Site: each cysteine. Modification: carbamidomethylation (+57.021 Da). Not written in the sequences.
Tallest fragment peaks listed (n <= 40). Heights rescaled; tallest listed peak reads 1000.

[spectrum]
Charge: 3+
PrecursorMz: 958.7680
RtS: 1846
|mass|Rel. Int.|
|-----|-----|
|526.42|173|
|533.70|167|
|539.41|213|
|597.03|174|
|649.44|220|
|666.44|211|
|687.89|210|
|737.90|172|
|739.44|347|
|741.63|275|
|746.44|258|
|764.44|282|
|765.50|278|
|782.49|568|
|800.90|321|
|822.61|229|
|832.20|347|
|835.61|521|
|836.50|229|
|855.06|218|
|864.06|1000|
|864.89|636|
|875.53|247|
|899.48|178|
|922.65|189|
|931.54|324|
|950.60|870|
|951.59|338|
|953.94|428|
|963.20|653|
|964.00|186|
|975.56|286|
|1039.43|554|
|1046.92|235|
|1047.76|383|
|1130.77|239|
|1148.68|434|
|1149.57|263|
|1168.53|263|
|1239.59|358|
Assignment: GKPDGAAGGAPAPTPDM(ox)QAEGM(ox)ADTSAATAK
Probability: 0.90
Molecular formula: C116H188N34O47S2; Calculated monoisotopic mass: 2873.2808 Da; Precursor error: +0.5 ppm; Share of listed intensity explained: 58%; Backbone bonds with an ion: 10 of 30; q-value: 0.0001
Fragment assignments:
864.06,y17++
950.60,b12+
963.20,y19++
782.49,b10+
1039.43,y11+
835.61,y9+
1148.68,b14+
1239.59,y13+
951.59,b12+ M+1
764.44,y8+
1149.57,b14+ M+1
1168.53,y12+
746.44,y8-H2O+
1130.77,y24-H2O++ or b14-H2O+
1046.92,y21++ or b23-H2O++
836.50,y9+ M+1
649.44,y7+
855.06,y17-H2O++
922.65,a12+
526.42,b6+

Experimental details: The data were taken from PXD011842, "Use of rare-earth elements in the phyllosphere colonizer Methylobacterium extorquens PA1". The sample derives from Methylorubrum extorquens PA1. Experimental condition: strain: PA1; material: bacterial cells; setting: in planta (Arabidopsis thaliana phyllosphere). The proteins underwent trypsin digestion. The instrument in this experiment was Orbitrap Fusion; ions were fragmented by HCD. The fragment scans are low resolution (about ±0.5 m/z).